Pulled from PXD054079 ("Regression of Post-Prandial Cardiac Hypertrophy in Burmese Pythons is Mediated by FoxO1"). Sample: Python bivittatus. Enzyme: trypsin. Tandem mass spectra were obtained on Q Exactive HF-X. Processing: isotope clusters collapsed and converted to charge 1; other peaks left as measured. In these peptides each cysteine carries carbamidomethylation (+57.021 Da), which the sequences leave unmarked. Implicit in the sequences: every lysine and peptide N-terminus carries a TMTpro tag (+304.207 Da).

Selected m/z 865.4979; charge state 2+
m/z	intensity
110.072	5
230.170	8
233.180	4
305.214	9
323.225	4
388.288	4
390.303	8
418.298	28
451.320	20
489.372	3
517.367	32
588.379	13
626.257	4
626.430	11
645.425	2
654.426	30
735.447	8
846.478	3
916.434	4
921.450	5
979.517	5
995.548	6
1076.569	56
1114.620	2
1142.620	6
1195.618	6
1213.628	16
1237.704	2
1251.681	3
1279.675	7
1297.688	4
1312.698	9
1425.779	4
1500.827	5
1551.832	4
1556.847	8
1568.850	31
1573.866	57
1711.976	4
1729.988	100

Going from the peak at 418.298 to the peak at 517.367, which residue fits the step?
Observed difference: 99.069. Matching residue: valine (V). Residue mass: 99.068.

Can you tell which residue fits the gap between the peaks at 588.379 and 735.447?
The match is phenylalanine (F): gap 147.068, residue mass 147.068.

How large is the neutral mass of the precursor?
1728.981 Da, i.e. (m/z − 1.00728) × 2.

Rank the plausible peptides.
LVHPDEFHK, 0.99

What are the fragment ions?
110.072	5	imm H
230.170	8	none
233.180	4	none
305.214	9	whole tag
323.225	4	none
388.288	4	none
390.303	8	a1
418.298	28	b1
451.320	20	y1
489.372	3	a2
517.367	32	b2
588.379	13	y2
626.257	4	internal PDEFH
626.430	11	a3
645.425	2	none
654.426	30	b3
735.447	8	y3
846.478	3	y4-H2O
916.434	4	none
921.450	5	none
979.517	5	y5
995.548	6	b6
1076.569	56	y6
1114.620	2	a7
1142.620	6	b7
1195.618	6	y7-H2O
1213.628	16	y7
1237.704	2	none
1251.681	3	a8
1279.675	7	b8
1297.688	4	none
1312.698	9	y8
1425.779	4	none
1500.827	5	none
1551.832	4	none
1556.847	8	none
1568.850	31	none
1573.866	57	none
1711.976	4	none
1729.988	100	p